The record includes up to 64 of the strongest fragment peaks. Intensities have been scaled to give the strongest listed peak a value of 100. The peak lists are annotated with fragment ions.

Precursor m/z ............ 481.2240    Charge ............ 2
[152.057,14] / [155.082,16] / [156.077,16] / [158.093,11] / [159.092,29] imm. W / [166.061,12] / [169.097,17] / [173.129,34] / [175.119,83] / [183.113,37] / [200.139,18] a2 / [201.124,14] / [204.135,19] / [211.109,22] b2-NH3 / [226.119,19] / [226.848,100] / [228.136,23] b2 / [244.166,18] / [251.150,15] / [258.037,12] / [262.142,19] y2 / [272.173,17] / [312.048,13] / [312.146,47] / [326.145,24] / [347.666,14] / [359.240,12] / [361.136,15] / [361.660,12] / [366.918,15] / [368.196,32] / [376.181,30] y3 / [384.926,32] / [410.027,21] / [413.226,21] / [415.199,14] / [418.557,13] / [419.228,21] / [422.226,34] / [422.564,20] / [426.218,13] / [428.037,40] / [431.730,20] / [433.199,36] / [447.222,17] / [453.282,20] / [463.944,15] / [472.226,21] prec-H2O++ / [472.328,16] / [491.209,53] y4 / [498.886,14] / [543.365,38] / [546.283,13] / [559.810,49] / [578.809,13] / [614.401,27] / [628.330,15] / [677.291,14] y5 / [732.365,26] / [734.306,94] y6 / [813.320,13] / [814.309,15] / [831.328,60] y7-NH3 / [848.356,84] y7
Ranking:
1) LNGWDNDK (99%)
PTMs: none | Calculated mass: 960.4301 Da | Mass error: +3.5 ppm | Bond coverage: 6 of 7 | Source protein: LPS-assembly protein LptD (lptD, Q8XA13) | Residues: 736-743 | Measured neutral mass: 960.433 Da

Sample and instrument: The sample originates from Escherichia coli. The study asks how the T7 phage kinase (T7K, gene 0.7) counteracts bacterial defences, using phosphoproteomics of E. coli infected with wild-type T7 and kinase mutants, other phages, or carrying defence systems. The design includes uninfected controls, kinase knockout and catalytic-dead T7 mutants, time courses, and three biological replicates per infection state. Sample conditions: material: cells. Digestion of the proteins employed trypsin. The fragmentation method was HCD.